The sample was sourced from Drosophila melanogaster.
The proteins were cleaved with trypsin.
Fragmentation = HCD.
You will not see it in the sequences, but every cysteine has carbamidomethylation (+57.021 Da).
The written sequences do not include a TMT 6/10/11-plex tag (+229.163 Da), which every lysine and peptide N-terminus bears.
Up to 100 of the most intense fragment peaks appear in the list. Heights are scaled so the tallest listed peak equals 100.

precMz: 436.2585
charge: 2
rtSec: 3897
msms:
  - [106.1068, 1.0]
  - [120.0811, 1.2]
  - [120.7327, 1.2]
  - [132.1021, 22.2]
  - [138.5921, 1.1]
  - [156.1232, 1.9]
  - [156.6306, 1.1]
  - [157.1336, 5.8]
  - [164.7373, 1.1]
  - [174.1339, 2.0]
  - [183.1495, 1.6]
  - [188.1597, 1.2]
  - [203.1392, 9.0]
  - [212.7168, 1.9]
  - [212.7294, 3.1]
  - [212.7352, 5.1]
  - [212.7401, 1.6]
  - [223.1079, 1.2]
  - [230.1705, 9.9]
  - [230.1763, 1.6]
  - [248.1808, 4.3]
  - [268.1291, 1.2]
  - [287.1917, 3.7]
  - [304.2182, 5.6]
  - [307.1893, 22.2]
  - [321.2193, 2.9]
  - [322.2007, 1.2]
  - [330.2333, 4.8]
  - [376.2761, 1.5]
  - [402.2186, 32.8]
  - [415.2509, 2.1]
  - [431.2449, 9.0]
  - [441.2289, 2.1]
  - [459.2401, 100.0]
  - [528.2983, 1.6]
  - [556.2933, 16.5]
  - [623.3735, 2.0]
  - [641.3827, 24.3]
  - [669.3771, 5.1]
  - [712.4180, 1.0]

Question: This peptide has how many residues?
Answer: 7 residues.

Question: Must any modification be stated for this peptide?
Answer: None.

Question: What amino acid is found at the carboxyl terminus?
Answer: It is leucine or isoleucine (L/I).

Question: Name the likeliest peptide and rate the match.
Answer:
1) GDGPIAL | 99%

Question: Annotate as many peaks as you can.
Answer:
| m/z | ion |
|---|---|
| 132.1021 | y1 |
| 203.1392 | y2 |
| 287.1917 | b1 |
| 402.2186 | b2 |
| 459.2401 | b3 |
| 556.2933 | b4 |
| 669.3771 | b5 |
| 441.2289 | b3-H2O |
| 431.2449 | a3 |
| 528.2983 | a4 |
| 641.3827 | a5 |
| 230.1705 | tag ion |

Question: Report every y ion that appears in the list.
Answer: y1 and y2.

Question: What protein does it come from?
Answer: ATP-dependent RNA helicase p62 (Rm62, P19109), residues 352 to 358 (not unique: other genes encoding it, 2).